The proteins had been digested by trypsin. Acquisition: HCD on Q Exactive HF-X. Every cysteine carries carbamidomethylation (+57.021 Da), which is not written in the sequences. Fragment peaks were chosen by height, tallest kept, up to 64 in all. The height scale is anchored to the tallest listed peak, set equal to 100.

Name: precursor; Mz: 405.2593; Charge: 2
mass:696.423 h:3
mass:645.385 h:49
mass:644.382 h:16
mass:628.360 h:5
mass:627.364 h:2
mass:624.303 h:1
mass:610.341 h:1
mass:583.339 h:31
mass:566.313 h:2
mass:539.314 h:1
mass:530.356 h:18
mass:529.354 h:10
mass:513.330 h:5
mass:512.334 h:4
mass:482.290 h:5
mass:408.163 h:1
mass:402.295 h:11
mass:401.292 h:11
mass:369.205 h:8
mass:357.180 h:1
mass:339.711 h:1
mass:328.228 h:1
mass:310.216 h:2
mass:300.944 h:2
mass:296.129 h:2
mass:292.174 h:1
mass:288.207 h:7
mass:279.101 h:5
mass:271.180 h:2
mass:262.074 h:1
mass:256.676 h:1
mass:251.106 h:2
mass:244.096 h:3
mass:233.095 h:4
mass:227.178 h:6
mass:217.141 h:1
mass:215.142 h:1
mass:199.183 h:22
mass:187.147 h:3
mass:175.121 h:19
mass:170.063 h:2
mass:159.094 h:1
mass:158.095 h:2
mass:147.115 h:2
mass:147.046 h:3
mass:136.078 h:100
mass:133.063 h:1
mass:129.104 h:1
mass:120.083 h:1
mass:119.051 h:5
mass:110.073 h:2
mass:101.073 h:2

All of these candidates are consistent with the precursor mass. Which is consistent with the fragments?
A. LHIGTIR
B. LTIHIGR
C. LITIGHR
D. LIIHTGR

Pick C, LITIGHR.

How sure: 98%
Explained peaks:
- 175.121: y1
- 369.205: y3
- 482.290: y4
- 583.339: y5
- 292.174: y5 2+
- 696.423: y6
- 227.178: b2
- 328.228: b3
- 158.095: y1-NH3
- 566.313: y5-NH3
- 339.711: y6-H2O 2+
- 310.216: b3-H2O
- 199.183: a2
- 110.073: Imm-H